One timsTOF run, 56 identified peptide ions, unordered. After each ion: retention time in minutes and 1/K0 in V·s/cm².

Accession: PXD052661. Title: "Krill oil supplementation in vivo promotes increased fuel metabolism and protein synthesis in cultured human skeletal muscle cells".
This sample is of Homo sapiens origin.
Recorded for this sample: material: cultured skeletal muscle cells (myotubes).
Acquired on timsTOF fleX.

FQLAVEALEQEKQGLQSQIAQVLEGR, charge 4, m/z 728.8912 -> 1/K0 0.897, RT 55.9 min
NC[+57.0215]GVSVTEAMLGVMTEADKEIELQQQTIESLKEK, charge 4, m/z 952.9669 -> 1/K0 1.040, RT 58.4 min
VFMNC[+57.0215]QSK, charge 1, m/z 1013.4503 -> 1/K0 1.272, RT 10.0 min
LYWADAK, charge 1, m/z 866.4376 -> 1/K0 1.240, RT 18.3 min
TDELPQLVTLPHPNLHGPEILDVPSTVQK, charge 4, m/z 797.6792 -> 1/K0 0.896, RT 45.9 min
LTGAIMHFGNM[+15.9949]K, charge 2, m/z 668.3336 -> 1/K0 0.936, RT 19.7 min
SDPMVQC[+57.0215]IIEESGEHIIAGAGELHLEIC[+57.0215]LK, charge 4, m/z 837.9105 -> 1/K0 0.944, RT 56.9 min
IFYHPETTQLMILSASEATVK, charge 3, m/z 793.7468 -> 1/K0 0.966, RT 39.7 min
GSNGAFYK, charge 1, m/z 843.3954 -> 1/K0 1.211, RT 8.8 min
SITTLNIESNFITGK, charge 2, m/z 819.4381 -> 1/K0 0.972, RT 38.9 min
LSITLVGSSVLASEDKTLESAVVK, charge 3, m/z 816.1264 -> 1/K0 0.989, RT 47.3 min
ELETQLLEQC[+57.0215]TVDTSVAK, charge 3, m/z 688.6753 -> 1/K0 0.868, RT 32.3 min
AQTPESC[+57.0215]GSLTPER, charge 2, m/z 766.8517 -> 1/K0 0.911, RT 12.9 min
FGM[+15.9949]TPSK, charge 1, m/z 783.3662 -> 1/K0 1.164, RT 7.4 min
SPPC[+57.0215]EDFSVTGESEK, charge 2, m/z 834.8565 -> 1/K0 0.948, RT 19.1 min
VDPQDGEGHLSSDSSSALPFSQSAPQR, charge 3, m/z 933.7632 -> 1/K0 0.901, RT 25.3 min
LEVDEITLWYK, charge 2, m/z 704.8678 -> 1/K0 0.898, RT 43.4 min
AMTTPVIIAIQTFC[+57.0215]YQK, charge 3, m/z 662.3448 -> 1/K0 0.881, RT 52.5 min
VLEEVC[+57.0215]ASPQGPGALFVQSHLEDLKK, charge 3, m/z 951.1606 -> 1/K0 0.985, RT 36.0 min
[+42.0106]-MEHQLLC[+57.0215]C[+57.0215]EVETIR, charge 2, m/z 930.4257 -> 1/K0 1.033, RT 34.4 min
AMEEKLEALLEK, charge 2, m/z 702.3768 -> 1/K0 0.955, RT 30.5 min
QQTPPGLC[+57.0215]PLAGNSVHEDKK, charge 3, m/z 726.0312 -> 1/K0 0.910, RT 16.6 min
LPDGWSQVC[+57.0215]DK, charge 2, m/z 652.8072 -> 1/K0 0.862, RT 22.2 min
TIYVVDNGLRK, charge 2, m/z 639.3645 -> 1/K0 0.878, RT 17.1 min
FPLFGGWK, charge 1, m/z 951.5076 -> 1/K0 1.275, RT 39.7 min
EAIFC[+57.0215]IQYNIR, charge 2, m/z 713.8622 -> 1/K0 0.909, RT 36.5 min
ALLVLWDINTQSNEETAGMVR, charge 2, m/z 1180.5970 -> 1/K0 1.153, RT 50.1 min
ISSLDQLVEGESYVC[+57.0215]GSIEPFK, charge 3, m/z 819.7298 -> 1/K0 0.930, RT 50.1 min
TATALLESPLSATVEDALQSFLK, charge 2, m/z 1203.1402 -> 1/K0 1.158, RT 65.4 min
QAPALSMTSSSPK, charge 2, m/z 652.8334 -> 1/K0 0.893, RT 16.1 min
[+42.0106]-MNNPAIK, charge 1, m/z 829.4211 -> 1/K0 1.197, RT 18.1 min
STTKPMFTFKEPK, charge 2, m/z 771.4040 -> 1/K0 0.944, RT 16.9 min
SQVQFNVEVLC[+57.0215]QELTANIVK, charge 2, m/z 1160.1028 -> 1/K0 1.147, RT 56.2 min
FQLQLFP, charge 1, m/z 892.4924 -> 1/K0 1.256, RT 53.9 min
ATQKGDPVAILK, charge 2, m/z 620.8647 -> 1/K0 0.882, RT 15.9 min
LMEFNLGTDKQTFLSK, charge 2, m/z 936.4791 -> 1/K0 1.066, RT 34.4 min
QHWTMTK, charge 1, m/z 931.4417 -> 1/K0 1.268, RT 8.1 min
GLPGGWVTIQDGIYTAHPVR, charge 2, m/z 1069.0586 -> 1/K0 1.183, RT 37.4 min
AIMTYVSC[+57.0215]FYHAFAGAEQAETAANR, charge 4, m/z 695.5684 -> 1/K0 0.860, RT 50.3 min
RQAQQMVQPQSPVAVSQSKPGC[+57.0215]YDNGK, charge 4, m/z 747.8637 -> 1/K0 0.907, RT 16.6 min
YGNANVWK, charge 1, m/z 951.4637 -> 1/K0 1.263, RT 13.3 min
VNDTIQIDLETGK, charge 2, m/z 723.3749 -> 1/K0 0.912, RT 27.8 min
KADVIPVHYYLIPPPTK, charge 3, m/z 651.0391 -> 1/K0 0.881, RT 30.6 min
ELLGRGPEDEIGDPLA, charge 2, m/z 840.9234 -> 1/K0 0.961, RT 35.7 min
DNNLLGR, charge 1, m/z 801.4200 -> 1/K0 1.166, RT 14.0 min
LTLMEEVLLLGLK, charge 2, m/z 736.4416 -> 1/K0 0.944, RT 59.9 min
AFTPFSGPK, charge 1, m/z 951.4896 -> 1/K0 1.268, RT 21.9 min
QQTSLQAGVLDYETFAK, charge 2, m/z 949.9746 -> 1/K0 1.071, RT 35.3 min
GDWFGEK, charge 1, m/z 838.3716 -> 1/K0 1.205, RT 18.6 min
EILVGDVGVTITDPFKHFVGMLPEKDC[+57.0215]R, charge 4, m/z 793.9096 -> 1/K0 0.935, RT 50.9 min
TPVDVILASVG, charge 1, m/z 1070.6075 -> 1/K0 1.276, RT 50.6 min
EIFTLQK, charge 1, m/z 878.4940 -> 1/K0 1.234, RT 22.1 min
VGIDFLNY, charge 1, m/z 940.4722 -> 1/K0 1.269, RT 48.1 min
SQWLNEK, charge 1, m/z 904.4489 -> 1/K0 1.249, RT 12.8 min
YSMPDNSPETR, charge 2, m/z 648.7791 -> 1/K0 0.855, RT 13.1 min
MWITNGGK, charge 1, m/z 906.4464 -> 1/K0 1.253, RT 16.9 min